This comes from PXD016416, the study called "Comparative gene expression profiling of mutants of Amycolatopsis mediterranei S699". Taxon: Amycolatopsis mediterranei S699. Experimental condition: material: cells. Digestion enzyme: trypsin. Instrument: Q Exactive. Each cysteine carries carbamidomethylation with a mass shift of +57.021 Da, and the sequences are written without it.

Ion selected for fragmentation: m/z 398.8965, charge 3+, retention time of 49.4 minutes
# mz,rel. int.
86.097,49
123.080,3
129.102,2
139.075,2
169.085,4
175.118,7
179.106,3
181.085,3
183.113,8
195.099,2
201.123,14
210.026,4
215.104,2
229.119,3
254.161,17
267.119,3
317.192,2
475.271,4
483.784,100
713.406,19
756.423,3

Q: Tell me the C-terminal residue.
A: It is arginine (R).

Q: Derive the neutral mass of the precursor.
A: A neutral mass of 1193.668 Da follows from (m/z − 1.00728) × 3.

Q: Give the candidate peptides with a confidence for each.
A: IDPRPWLAAR (prob. 99%)

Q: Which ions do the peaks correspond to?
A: y1 at 175.118, y3 at 317.192, y6 at 713.406, y8^2+ at 483.784, b2 at 229.119, a2 at 201.123, internal PR at 254.161, L/I immonium at 86.097